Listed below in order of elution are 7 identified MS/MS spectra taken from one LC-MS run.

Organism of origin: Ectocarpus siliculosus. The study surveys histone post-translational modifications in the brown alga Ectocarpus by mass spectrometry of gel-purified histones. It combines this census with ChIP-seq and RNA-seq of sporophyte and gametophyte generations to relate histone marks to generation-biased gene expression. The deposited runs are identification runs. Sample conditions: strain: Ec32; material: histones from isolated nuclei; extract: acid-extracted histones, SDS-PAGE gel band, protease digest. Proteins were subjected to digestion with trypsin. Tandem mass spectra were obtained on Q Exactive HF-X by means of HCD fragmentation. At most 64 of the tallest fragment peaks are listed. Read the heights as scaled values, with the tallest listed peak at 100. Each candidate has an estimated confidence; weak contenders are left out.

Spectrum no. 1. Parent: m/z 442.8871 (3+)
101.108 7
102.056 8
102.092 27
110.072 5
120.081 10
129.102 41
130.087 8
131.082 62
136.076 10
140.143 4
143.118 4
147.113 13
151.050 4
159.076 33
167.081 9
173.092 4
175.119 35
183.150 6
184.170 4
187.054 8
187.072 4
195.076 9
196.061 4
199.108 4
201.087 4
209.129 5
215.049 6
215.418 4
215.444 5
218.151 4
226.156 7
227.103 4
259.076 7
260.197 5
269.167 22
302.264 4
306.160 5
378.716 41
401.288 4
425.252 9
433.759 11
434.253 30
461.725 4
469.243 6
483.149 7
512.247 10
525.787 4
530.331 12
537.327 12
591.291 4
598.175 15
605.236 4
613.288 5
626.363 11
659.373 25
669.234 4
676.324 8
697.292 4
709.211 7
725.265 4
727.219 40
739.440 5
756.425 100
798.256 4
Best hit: EM(+15.99)LDAVDPHRK (confidence 0.90)
Protein: Haloacid dehalogenase-like hydrolase (Esi_0100_0020, D8LC90)
Marked peaks:
101.108 7 imm. K
102.056 8 a1
102.092 27 unassigned
110.072 5 imm. H
120.081 10 unassigned
129.102 41 y1-H2O
130.087 8 y1-NH3
131.082 62 unassigned
136.076 10 unassigned
140.143 4 unassigned
143.118 4 unassigned
147.113 13 y1
151.050 4 unassigned
159.076 33 unassigned
167.081 9 unassigned
173.092 4 unassigned
175.119 35 unassigned
183.150 6 unassigned
184.170 4 unassigned
187.054 8 unassigned
187.072 4 unassigned
195.076 9 unassigned
196.061 4 unassigned
199.108 4 unassigned
201.087 4 unassigned
209.129 5 unassigned
215.049 6 unassigned
215.418 4 unassigned
215.444 5 unassigned
218.151 4 unassigned
226.156 7 unassigned
227.103 4 unassigned
259.076 7 b2-H2O
260.197 5 unassigned
269.167 22 y4++
302.264 4 unassigned
306.160 5 unassigned
378.716 41 unassigned
401.288 4 unassigned
425.252 9 unassigned
433.759 11 unassigned
434.253 30 unassigned
461.725 4 unassigned
469.243 6 y8++
483.149 7 unassigned
512.247 10 unassigned
525.787 4 y9++
530.331 12 unassigned
537.327 12 y4
591.291 4 unassigned
598.175 15 unassigned
605.236 4 unassigned
613.288 5 unassigned
626.363 11 unassigned
659.373 25 unassigned
669.234 4 unassigned
676.324 8 unassigned
697.292 4 unassigned
709.211 7 unassigned
725.265 4 unassigned
727.219 40 unassigned
739.440 5 unassigned
756.425 100 unassigned
798.256 4 unassigned

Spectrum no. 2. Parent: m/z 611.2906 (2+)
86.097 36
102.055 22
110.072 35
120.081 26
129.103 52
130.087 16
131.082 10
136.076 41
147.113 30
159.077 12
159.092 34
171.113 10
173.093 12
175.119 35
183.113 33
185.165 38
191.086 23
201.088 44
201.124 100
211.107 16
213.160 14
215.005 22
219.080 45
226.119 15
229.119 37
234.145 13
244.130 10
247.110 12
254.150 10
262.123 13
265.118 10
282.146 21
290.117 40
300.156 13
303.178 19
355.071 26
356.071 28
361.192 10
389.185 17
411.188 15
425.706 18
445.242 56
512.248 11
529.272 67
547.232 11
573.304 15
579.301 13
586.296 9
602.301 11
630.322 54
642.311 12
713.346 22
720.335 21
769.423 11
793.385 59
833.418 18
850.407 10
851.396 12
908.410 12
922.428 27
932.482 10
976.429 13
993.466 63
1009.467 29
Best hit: EVAEYTPEQR (confidence 0.99)
Protein: Ferrochelatase (FECH, D7FNI1)
Marked peaks:
86.097 36 unassigned
102.055 22 a1
110.072 35 unassigned
120.081 26 unassigned
129.103 52 unassigned
130.087 16 unassigned
131.082 10 unassigned
136.076 41 imm. Y
147.113 30 unassigned
159.077 12 unassigned
159.092 34 unassigned
171.113 10 unassigned
173.093 12 unassigned
175.119 35 y1
183.113 33 unassigned
185.165 38 unassigned
191.086 23 unassigned
201.088 44 unassigned
201.124 100 a2
211.107 16 b2-H2O
213.160 14 unassigned
215.005 22 unassigned
219.080 45 unassigned
226.119 15 unassigned
229.119 37 b2
234.145 13 unassigned
244.130 10 unassigned
247.110 12 unassigned
254.150 10 unassigned
262.123 13 unassigned
265.118 10 unassigned
282.146 21 b3-H2O
290.117 40 unassigned
300.156 13 b3
303.178 19 y2
355.071 26 unassigned
356.071 28 unassigned
361.192 10 unassigned
389.185 17 unassigned
411.188 15 b4-H2O
425.706 18 unassigned
445.242 56 unassigned
512.248 11 y4-NH3
529.272 67 y4
547.232 11 unassigned
573.304 15 unassigned
579.301 13 unassigned
586.296 9 unassigned
602.301 11 unassigned
630.322 54 y5
642.311 12 unassigned
713.346 22 unassigned
720.335 21 unassigned
769.423 11 unassigned
793.385 59 y6
833.418 18 unassigned
850.407 10 unassigned
851.396 12 unassigned
908.410 12 unassigned
922.428 27 y7
932.482 10 unassigned
976.429 13 unassigned
993.466 63 y8
1009.467 29 unassigned
Probable second peptide in the scan: LAWHASGTYSK, 2+, precursor 610.81. Ions: y1 147.113, y2 234.145, b5 579.301, y6 642.311, y7 713.346, y8 850.407

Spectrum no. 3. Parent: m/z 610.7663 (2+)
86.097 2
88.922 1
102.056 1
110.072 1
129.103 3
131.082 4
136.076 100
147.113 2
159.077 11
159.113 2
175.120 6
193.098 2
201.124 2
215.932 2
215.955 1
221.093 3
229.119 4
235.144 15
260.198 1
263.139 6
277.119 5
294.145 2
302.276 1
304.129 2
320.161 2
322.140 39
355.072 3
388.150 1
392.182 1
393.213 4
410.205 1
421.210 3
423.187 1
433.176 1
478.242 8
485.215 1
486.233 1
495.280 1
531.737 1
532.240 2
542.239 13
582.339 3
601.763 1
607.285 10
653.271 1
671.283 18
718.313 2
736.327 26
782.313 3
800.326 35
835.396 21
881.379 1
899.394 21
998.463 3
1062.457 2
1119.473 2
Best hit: TGYVEEGYM(+15.99)R (confidence 0.99)
Protein: RRM domain-containing protein (Esi_0079_0044, D7G6S0)
Marked peaks:
86.097 2 unassigned
88.922 1 unassigned
102.056 1 imm. E
110.072 1 unassigned
129.103 3 unassigned
131.082 4 a2
136.076 100 imm. Y
147.113 2 unassigned
159.077 11 b2
159.113 2 unassigned
175.120 6 y1
193.098 2 int GY-CO
201.124 2 int VE-CO
215.932 2 unassigned
215.955 1 unassigned
221.093 3 int GY
229.119 4 int VE
235.144 15 int YV-CO
260.198 1 unassigned
263.139 6 int YV
277.119 5 unassigned
294.145 2 a3
302.276 1 unassigned
304.129 2 b3-H2O
320.161 2 int GYV
322.140 39 b3
355.072 3 unassigned
388.150 1 unassigned
392.182 1 int YVE
393.213 4 a4
410.205 1 unassigned
421.210 3 b4
423.187 1 unassigned
433.176 1 unassigned
478.242 8 y4-CH4SO
485.215 1 y3
486.233 1 unassigned
495.280 1 unassigned
531.737 1 y8++
532.240 2 b5-H2O
542.239 13 y4
582.339 3 unassigned
601.763 1 p-H2O++
607.285 10 y5-CH4SO
653.271 1 y5-H2O
671.283 18 y5
718.313 2 b7-H2O
736.327 26 y6-CH4SO
782.313 3 y6-H2O
800.326 35 y6
835.396 21 y7-CH4SO
881.379 1 b8-H2O
899.394 21 unassigned
998.463 3 y8-CH4SO
1062.457 2 y8
1119.473 2 y9

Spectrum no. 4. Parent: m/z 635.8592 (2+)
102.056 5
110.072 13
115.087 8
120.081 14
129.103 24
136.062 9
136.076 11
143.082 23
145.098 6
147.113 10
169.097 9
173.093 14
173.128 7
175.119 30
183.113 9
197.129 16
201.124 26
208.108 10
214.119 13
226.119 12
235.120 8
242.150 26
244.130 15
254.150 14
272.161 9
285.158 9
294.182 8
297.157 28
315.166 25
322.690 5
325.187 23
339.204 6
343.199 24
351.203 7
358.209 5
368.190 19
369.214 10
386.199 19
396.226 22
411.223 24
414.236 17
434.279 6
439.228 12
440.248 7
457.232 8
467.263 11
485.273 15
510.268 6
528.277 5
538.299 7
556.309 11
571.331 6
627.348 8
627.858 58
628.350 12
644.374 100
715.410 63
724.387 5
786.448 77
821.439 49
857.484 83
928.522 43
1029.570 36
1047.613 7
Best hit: AAVTAAAAPATTVR (confidence 0.99)
Protein: Uncharacterized protein (Esi_0139_0023, D7FJZ8)
Marked peaks:
102.056 5 unassigned
110.072 13 unassigned
115.087 8 a2
120.081 14 unassigned
129.103 24 unassigned
136.062 9 unassigned
136.076 11 unassigned
143.082 23 b2
145.098 6 int TA-CO
147.113 10 unassigned
169.097 9 int AP
173.093 14 int TA
173.128 7 int VT-CO
175.119 30 y1
183.113 9 int VT-H2O
197.129 16 unassigned
201.124 26 int VT
208.108 10 unassigned
214.119 13 int AAA
226.119 12 int TAA-H2O
235.120 8 unassigned
242.150 26 b3
244.130 15 int TAA
254.150 14 int AVT-H2O
272.161 9 int AVT
285.158 9 int AAAA
294.182 8 unassigned
297.157 28 unassigned
315.166 25 int TAAA
322.690 5 unassigned
325.187 23 b4-H2O
339.204 6 unassigned
343.199 24 b4
351.203 7 unassigned
358.209 5 y7++
368.190 19 unassigned
369.214 10 unassigned
386.199 19 unassigned
396.226 22 b5-H2O
411.223 24 unassigned
414.236 17 b5
434.279 6 unassigned
439.228 12 unassigned
440.248 7 unassigned
457.232 8 unassigned
467.263 11 b6-H2O
485.273 15 b6
510.268 6 unassigned
528.277 5 unassigned
538.299 7 b7-H2O
556.309 11 b7
571.331 6 unassigned
627.348 8 b8
627.858 58 unassigned
628.350 12 unassigned
644.374 100 y6
715.410 63 y7
724.387 5 unassigned
786.448 77 y8
821.439 49 unassigned
857.484 83 y9
928.522 43 y10
1029.570 36 y11
1047.613 7 unassigned

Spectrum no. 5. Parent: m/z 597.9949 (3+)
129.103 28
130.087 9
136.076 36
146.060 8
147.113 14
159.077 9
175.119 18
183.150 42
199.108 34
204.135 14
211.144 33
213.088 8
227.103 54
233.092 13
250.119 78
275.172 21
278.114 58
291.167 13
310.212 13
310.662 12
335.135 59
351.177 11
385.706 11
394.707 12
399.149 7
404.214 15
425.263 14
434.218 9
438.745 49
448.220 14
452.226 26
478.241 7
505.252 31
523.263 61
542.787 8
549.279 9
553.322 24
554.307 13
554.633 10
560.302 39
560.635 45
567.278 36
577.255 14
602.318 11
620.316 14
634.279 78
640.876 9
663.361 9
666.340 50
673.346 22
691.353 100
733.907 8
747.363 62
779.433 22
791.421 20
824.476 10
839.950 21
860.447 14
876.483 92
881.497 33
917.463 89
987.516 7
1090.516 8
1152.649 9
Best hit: LPDADKGTIGGTIQHIR (confidence 0.90)
Protein: Cytochrome c peroxidase, mitochondrial (Esi_0095_0043, D8LU51)
Marked peaks:
129.103 28 unassigned
130.087 9 unassigned
136.076 36 unassigned
146.060 8 unassigned
147.113 14 unassigned
159.077 9 unassigned
175.119 18 y1
183.150 42 a2
199.108 34 unassigned
204.135 14 unassigned
211.144 33 b2
213.088 8 unassigned
227.103 54 unassigned
233.092 13 unassigned
250.119 78 unassigned
275.172 21 unassigned
278.114 58 unassigned
291.167 13 unassigned
310.212 13 unassigned
310.662 12 unassigned
335.135 59 unassigned
351.177 11 unassigned
385.706 11 unassigned
394.707 12 unassigned
399.149 7 unassigned
404.214 15 unassigned
425.263 14 y3
434.218 9 unassigned
438.745 49 unassigned
448.220 14 unassigned
452.226 26 unassigned
478.241 7 unassigned
505.252 31 unassigned
523.263 61 unassigned
542.787 8 unassigned
549.279 9 unassigned
553.322 24 y4
554.307 13 unassigned
554.633 10 unassigned
560.302 39 y16+++
560.635 45 y16+++ isotope
567.278 36 unassigned
577.255 14 unassigned
602.318 11 unassigned
620.316 14 unassigned
634.279 78 unassigned
640.876 9 y12++
663.361 9 unassigned
666.340 50 unassigned
673.346 22 unassigned
691.353 100 unassigned
733.907 8 y14++
747.363 62 unassigned
779.433 22 unassigned
791.421 20 y15++
824.476 10 y7
839.950 21 y16++
860.447 14 unassigned
876.483 92 unassigned
881.497 33 y8
917.463 89 unassigned
987.516 7 unassigned
1090.516 8 unassigned
1152.649 9 y11
Probable second peptide in the scan: AAAHTAPAPEPLVYEAGK, 3+, precursor 598.31. Ions: y1 147.113, y2 204.135, y3 275.172, b4 351.177, y4 404.214, b5 452.226, b6 523.263, y5 567.278, b7 620.316, b8 691.353, y7 779.433, y8 876.483

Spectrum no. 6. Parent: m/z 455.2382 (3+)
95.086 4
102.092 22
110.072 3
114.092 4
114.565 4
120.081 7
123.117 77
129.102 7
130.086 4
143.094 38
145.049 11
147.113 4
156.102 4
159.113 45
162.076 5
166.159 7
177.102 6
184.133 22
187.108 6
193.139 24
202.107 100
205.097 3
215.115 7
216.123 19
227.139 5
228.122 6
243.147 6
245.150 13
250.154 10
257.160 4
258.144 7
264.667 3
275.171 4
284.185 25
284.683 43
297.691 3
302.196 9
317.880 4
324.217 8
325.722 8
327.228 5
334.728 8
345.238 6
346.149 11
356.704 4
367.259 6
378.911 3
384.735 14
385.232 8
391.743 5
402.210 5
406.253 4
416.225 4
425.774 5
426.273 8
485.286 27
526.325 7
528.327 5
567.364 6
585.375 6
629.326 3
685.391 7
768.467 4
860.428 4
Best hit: SVGFIGHYLDQK (confidence 0.90)
Protein: ATP-citrate synthase (Esi_0175_0014, D7FN48)
Marked peaks:
95.086 4 unassigned
102.092 22 unassigned
110.072 3 imm. H
114.092 4 unassigned
114.565 4 unassigned
120.081 7 imm. F
123.117 77 unassigned
129.102 7 y1-H2O
130.086 4 y1-NH3
143.094 38 unassigned
145.049 11 unassigned
147.113 4 y1
156.102 4 unassigned
159.113 45 a2
162.076 5 unassigned
166.159 7 unassigned
177.102 6 unassigned
184.133 22 unassigned
187.108 6 b2
193.139 24 unassigned
202.107 100 unassigned
205.097 3 unassigned
215.115 7 unassigned
216.123 19 unassigned
227.139 5 unassigned
228.122 6 unassigned
243.147 6 unassigned
245.150 13 unassigned
250.154 10 unassigned
257.160 4 y2-H2O
258.144 7 y2-NH3
264.667 3 unassigned
275.171 4 y2
284.185 25 unassigned
284.683 43 unassigned
297.691 3 unassigned
302.196 9 unassigned
317.880 4 unassigned
324.217 8 unassigned
325.722 8 unassigned
327.228 5 unassigned
334.728 8 unassigned
345.238 6 unassigned
346.149 11 unassigned
356.704 4 unassigned
367.259 6 unassigned
378.911 3 unassigned
384.735 14 unassigned
385.232 8 unassigned
391.743 5 unassigned
402.210 5 y6++
406.253 4 unassigned
416.225 4 unassigned
425.774 5 unassigned
426.273 8 unassigned
485.286 27 unassigned
526.325 7 unassigned
528.327 5 unassigned
567.364 6 unassigned
585.375 6 unassigned
629.326 3 unassigned
685.391 7 unassigned
768.467 4 unassigned
860.428 4 y7

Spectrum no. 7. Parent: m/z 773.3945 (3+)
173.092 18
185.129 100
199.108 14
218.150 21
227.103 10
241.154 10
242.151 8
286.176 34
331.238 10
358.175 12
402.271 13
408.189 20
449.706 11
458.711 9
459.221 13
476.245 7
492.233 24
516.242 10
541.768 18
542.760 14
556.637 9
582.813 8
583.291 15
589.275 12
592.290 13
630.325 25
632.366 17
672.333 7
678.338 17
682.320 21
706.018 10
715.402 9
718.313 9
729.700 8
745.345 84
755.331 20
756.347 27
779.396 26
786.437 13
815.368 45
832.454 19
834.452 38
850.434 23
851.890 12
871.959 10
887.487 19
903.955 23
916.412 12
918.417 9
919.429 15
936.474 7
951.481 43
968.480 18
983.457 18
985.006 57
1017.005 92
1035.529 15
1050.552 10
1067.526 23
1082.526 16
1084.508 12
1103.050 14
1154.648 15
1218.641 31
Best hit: IATPEGYRPDPAVTAM(+15.99)TEALAK (confidence 0.99)
Protein: ornithine carbamoyltransferase (OTC, D8LLH5)
Marked peaks:
173.092 18 int AT
185.129 100 b2
199.108 14 int TP
218.150 21 y2
227.103 10 int PE
241.154 10 unassigned
242.151 8 unassigned
286.176 34 b3
331.238 10 y3
358.175 12 unassigned
402.271 13 y4
408.189 20 unassigned
449.706 11 unassigned
458.711 9 unassigned
459.221 13 unassigned
476.245 7 y9++
492.233 24 unassigned
516.242 10 unassigned
541.768 18 b10-H2O++
542.760 14 unassigned
556.637 9 unassigned
582.813 8 unassigned
583.291 15 unassigned
589.275 12 unassigned
592.290 13 unassigned
630.325 25 unassigned
632.366 17 y6
672.333 7 unassigned
678.338 17 y19+++
682.320 21 unassigned
706.018 10 unassigned
715.402 9 y7-CH4SO
718.313 9 unassigned
729.700 8 unassigned
745.345 84 unassigned
755.331 20 unassigned
756.347 27 unassigned
779.396 26 y7
786.437 13 y8-CH4SO
815.368 45 unassigned
832.454 19 unassigned
834.452 38 unassigned
850.434 23 y8
851.890 12 unassigned
871.959 10 y17-CH4SO++
887.487 19 y9-CH4SO
903.955 23 y17++
916.412 12 unassigned
918.417 9 unassigned
919.429 15 unassigned
936.474 7 y18-CH4SO++
951.481 43 y9
968.480 18 y18++
983.457 18 unassigned
985.006 57 y19-CH4SO++
1017.005 92 y19++
1035.529 15 y20-CH4SO++
1050.552 10 y10
1067.526 23 y20++
1082.526 16 b10-H2O
1084.508 12 unassigned
1103.050 14 y21++
1154.648 15 y12-CH4SO
1218.641 31 y12